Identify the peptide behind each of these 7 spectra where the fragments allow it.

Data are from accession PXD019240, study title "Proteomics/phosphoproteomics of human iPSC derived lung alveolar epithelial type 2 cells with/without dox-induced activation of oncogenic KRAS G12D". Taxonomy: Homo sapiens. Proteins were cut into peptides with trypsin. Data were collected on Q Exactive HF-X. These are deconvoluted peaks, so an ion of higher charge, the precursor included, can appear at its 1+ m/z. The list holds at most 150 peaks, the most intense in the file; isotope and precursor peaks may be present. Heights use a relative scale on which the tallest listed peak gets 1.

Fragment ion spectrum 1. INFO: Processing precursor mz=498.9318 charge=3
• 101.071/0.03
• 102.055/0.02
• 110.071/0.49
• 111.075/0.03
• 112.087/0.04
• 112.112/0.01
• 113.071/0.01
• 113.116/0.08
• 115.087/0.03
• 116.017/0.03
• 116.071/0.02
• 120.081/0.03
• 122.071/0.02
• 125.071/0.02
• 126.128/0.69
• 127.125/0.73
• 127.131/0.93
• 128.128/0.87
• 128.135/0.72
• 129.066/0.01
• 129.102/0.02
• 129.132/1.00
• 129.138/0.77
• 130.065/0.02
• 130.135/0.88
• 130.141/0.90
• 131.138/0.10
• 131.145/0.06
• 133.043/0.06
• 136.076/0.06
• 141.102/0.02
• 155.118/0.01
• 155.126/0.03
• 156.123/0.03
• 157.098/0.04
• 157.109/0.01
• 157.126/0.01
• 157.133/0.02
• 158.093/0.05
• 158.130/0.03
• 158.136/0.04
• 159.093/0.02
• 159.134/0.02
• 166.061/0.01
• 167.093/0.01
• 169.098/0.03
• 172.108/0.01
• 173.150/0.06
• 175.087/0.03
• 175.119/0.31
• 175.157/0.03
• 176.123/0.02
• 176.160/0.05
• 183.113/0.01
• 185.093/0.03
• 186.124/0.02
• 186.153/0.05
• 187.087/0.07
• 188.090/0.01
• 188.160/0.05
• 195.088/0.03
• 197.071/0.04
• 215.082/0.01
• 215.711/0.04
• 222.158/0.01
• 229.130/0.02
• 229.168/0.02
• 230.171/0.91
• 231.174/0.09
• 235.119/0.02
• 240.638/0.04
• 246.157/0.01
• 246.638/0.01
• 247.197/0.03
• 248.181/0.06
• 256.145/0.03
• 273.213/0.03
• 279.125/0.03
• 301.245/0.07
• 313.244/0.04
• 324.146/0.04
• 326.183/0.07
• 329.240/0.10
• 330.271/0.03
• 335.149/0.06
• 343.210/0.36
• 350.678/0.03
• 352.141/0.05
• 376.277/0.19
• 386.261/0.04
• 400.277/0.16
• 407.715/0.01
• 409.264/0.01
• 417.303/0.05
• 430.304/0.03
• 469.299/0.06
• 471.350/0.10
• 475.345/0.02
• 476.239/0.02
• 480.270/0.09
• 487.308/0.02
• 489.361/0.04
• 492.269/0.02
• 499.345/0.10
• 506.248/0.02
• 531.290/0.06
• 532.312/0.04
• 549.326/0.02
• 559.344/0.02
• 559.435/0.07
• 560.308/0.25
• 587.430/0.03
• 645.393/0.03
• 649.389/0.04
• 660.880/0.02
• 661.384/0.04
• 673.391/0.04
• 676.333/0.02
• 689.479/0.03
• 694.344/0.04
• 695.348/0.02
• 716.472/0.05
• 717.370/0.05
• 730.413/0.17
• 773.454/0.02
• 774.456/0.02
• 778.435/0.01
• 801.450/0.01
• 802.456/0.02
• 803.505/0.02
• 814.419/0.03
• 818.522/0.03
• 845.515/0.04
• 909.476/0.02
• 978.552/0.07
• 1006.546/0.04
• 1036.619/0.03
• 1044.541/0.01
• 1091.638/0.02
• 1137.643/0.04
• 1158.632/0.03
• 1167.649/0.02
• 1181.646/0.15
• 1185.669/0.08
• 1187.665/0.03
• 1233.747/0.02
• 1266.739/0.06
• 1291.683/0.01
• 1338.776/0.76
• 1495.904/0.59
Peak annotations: no ion series assigned
ID: not identified

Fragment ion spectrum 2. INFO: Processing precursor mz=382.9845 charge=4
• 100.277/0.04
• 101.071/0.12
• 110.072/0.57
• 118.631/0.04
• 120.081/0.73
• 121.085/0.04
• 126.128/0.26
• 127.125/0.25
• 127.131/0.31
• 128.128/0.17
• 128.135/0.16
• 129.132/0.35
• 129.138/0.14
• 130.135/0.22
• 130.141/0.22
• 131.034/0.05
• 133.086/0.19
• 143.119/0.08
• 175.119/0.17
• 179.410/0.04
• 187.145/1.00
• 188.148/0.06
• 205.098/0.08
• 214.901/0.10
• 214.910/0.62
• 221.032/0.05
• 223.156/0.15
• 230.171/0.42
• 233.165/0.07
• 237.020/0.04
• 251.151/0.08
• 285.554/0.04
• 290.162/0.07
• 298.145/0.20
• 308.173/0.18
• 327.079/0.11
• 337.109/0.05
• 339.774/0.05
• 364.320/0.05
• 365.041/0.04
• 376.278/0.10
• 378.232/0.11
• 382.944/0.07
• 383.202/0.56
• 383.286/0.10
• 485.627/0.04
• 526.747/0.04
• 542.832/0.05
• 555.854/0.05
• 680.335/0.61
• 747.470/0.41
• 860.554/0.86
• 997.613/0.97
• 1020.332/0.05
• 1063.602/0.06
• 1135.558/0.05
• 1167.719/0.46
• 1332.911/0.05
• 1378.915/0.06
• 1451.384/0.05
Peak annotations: no ion series assigned
ID: unidentified

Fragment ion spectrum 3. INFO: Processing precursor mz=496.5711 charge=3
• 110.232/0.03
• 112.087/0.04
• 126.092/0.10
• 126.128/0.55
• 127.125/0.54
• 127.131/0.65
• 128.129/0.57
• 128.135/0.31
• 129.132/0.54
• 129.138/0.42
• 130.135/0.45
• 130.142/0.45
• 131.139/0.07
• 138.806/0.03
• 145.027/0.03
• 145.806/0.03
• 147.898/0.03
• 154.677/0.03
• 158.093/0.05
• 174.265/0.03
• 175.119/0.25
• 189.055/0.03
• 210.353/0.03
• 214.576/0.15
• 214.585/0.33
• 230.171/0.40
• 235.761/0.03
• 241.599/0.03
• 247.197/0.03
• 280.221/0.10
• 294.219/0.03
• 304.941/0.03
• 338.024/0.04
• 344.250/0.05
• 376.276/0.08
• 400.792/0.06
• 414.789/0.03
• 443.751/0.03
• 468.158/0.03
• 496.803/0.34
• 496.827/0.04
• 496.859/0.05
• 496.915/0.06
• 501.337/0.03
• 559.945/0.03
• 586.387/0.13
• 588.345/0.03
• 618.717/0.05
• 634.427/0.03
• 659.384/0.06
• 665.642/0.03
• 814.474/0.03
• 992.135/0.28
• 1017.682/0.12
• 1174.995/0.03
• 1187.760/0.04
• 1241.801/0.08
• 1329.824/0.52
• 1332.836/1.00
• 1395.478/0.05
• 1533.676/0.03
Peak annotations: no ion series assigned
ID: not identified

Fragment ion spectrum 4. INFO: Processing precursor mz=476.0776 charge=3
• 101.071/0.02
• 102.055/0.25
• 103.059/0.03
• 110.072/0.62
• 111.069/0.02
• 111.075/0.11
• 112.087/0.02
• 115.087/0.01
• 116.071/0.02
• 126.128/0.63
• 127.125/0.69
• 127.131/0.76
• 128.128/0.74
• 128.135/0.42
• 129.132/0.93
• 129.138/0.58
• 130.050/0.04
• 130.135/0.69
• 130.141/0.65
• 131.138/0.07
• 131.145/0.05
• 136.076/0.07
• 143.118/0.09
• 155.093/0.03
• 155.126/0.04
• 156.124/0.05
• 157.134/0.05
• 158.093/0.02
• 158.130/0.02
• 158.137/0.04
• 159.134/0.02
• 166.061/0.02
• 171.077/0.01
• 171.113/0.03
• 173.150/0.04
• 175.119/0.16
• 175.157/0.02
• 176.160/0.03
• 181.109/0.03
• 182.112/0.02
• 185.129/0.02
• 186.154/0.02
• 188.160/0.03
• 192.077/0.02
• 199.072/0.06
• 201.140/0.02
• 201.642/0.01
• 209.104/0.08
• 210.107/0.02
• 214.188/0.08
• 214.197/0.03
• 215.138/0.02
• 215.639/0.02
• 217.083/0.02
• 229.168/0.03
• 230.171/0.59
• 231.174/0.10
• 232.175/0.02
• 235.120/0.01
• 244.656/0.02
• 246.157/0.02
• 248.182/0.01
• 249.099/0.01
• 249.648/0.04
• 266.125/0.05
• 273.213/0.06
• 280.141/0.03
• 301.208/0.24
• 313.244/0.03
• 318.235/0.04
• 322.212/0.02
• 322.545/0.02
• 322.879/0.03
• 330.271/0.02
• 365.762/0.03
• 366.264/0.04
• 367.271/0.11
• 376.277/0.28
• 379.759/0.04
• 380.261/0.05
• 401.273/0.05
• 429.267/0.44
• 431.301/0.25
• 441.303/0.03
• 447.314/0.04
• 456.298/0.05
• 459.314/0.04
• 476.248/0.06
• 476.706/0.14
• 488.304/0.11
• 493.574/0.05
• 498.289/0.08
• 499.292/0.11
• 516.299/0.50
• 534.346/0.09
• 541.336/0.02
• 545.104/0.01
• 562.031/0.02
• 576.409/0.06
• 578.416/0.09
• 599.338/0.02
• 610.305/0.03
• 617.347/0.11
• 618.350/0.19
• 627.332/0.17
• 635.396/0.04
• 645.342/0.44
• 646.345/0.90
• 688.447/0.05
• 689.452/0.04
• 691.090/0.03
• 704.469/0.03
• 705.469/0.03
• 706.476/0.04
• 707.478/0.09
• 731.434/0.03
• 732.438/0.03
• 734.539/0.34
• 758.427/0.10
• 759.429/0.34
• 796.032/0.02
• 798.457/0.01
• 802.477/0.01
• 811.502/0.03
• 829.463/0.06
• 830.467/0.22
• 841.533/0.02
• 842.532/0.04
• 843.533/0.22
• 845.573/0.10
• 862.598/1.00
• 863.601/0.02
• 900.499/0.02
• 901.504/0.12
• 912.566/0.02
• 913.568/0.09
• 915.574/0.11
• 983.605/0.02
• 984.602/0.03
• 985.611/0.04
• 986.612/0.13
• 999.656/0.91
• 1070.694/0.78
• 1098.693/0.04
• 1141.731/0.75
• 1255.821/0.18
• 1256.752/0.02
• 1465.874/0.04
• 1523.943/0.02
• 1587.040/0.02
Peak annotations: no ion series assigned
ID: no confident match

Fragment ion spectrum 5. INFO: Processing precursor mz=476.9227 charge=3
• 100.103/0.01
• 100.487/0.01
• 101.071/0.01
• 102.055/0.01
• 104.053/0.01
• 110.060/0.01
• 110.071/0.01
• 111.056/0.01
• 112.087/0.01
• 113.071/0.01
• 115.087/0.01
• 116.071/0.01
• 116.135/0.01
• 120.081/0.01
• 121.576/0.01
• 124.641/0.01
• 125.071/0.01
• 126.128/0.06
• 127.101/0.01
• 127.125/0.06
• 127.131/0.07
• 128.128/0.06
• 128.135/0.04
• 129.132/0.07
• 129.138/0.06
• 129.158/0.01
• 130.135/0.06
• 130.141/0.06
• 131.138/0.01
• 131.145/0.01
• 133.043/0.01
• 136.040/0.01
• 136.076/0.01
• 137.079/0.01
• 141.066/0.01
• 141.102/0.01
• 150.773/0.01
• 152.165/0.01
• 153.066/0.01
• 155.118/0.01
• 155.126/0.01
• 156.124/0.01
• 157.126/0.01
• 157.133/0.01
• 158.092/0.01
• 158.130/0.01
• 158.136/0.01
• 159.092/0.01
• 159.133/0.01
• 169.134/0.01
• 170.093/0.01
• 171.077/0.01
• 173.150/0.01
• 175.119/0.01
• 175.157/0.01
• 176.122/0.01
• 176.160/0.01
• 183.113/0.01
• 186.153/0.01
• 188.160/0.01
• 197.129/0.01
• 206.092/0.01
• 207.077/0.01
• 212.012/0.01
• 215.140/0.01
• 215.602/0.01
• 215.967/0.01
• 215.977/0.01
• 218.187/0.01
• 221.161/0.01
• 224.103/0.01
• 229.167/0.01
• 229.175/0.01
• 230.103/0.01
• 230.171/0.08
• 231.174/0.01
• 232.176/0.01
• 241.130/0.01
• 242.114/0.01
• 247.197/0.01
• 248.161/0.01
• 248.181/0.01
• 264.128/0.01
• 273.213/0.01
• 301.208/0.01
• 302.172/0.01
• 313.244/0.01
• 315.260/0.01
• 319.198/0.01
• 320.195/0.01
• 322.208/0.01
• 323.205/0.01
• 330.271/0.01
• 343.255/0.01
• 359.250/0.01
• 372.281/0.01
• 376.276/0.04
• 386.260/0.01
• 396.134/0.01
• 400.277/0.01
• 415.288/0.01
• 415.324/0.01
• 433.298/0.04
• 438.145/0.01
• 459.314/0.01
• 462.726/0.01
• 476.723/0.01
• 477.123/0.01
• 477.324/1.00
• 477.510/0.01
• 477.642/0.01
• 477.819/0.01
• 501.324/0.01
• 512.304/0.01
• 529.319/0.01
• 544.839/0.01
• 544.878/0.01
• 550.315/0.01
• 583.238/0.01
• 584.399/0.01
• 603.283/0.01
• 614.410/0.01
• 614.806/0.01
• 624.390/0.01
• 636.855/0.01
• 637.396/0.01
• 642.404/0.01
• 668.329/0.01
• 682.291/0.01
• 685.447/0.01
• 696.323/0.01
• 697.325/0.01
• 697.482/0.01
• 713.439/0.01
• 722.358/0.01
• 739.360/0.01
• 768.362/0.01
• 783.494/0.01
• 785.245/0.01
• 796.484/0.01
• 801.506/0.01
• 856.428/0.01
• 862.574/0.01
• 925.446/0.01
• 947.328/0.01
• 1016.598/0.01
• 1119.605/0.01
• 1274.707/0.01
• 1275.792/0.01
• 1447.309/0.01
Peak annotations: no ion series assigned
ID: not identified

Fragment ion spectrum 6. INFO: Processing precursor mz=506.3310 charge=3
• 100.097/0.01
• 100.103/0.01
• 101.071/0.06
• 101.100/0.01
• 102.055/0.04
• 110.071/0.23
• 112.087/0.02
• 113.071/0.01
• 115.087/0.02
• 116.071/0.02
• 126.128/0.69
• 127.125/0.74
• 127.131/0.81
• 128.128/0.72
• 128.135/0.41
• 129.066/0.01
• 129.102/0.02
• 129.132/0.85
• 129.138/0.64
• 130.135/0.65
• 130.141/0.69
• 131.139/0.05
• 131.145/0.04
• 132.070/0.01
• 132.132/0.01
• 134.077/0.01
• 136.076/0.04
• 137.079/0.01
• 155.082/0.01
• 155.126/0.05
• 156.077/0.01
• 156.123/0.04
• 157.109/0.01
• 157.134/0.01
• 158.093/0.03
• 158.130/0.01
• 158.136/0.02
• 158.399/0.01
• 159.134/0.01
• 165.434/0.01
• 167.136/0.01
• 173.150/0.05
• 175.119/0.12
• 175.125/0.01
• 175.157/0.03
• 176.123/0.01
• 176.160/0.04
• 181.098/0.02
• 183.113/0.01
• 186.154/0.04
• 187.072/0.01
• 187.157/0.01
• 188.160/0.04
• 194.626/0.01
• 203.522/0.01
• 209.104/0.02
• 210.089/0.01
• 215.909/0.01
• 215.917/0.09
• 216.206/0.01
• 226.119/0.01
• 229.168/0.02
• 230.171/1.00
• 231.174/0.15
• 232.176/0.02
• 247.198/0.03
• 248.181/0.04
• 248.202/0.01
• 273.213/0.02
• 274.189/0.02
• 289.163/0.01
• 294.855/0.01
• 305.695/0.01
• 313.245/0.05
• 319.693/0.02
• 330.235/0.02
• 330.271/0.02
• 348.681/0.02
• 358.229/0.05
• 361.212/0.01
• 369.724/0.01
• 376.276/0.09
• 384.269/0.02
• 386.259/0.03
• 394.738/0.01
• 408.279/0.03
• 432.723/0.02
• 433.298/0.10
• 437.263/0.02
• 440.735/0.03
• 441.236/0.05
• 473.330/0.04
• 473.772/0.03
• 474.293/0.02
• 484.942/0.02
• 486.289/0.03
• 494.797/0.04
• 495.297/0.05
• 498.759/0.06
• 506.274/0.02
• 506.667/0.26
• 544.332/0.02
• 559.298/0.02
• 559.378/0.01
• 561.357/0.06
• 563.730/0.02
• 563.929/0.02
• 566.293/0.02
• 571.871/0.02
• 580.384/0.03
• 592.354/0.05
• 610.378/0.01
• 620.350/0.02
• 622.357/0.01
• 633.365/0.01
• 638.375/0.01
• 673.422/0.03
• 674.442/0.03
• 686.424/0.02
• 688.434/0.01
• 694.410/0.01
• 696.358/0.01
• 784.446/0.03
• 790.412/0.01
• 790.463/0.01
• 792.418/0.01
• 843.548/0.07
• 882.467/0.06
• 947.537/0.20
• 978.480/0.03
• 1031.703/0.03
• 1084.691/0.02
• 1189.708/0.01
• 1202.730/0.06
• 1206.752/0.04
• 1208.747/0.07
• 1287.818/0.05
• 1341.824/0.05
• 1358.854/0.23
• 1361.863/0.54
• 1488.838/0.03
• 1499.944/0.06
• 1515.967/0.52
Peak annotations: {"376.28": "y1", "433.30": "y2", "561.36": "y3", "674.44": "y4", "1031.70": "y5", "580.38": "y6(2+)", "358.23": "b1", "486.29": "b2", "843.55": "b3", "1084.69": "b5", "544.33": "y3-17", "571.87": "y6-17(2+)", "330.24": "a1", "101.07": "Q immonium", "230.17": "tag ion", "126.13": "reporter ion", "127.13": "reporter ion", "127.13": "reporter ion", "128.13": "reporter ion", "128.14": "reporter ion", "129.13": "reporter ion", "129.14": "reporter ion", "130.14": "reporter ion", "130.14": "reporter ion", "131.14": "reporter ion", "131.15": "reporter ion", "231.17": "tag ion+i", "232.18": "tag ion+2i"}
ID: (tmt)-QQK(tmt)IQGK(tmt) [90%]
Matched intensity: 64%
From protein: Ubiquitin carboxyl-terminal hydrolase 16 (USP16, Q9Y5T5)
Protein's organism: Homo sapiens
Residues whose order the peaks leave open: none

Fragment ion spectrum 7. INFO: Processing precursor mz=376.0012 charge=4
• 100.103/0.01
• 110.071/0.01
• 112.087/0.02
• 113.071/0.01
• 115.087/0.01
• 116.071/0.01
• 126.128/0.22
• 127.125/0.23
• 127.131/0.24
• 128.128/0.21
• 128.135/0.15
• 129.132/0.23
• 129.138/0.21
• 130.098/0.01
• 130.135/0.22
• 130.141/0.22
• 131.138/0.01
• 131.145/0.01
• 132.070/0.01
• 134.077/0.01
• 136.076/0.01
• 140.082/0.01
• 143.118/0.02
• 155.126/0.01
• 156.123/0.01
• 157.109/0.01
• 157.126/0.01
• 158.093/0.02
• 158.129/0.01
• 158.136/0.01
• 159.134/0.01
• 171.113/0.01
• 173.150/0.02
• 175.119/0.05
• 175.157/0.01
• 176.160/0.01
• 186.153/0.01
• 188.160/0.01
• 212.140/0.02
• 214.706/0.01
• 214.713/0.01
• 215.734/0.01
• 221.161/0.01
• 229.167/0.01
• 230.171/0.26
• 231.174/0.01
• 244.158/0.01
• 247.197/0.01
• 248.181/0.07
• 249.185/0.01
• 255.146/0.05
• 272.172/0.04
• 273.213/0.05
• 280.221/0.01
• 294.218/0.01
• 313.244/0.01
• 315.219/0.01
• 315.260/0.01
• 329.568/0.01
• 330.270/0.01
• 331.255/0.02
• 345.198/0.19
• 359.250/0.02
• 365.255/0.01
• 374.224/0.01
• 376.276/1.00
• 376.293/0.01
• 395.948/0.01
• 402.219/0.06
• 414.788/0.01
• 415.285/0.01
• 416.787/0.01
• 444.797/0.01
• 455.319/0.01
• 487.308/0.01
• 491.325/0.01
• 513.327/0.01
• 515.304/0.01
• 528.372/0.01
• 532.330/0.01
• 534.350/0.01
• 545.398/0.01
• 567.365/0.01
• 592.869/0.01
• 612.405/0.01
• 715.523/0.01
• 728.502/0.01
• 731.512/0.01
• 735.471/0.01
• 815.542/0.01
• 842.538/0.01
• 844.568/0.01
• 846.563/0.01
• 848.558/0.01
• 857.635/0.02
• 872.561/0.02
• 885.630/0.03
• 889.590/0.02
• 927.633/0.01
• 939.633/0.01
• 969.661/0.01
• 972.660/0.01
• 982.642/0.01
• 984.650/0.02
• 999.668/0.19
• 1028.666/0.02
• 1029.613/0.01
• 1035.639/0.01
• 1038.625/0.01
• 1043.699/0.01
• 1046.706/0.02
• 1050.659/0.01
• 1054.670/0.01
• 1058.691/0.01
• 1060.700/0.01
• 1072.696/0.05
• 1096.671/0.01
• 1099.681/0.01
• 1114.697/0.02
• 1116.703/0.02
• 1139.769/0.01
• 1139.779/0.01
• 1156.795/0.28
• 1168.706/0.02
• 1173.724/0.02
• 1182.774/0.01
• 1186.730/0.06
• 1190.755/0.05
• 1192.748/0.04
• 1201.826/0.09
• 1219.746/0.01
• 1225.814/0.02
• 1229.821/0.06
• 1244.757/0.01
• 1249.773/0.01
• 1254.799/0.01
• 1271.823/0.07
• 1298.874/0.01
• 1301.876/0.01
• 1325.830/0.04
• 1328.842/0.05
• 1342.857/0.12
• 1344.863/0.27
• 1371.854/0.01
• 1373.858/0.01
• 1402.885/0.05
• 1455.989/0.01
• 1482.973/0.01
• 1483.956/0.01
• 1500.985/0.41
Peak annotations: {"175.12": "y1", "272.17": "y2", "315.22": "y3(2+)", "728.50": "y4", "294.22": "b1(2+)", "872.56": "b4", "1229.82": "b5", "157.11": "y1-18", "158.09": "y1-17", "255.15": "y2-17", "612.41": "y3-17", "844.57": "a4", "1201.83": "a5", "1500.99": "precursor", "112.09": "R-17 immonium", "230.17": "tag ion", "126.13": "reporter ion", "127.13": "reporter ion", "127.13": "reporter ion", "128.13": "reporter ion", "128.14": "reporter ion", "129.13": "reporter ion", "129.14": "reporter ion", "130.14": "reporter ion", "130.14": "reporter ion", "131.14": "reporter ion", "131.15": "reporter ion", "231.17": "tag ion+i"}
ID: (tmt)-K(tmt)EGVK(tmt)PR [65%]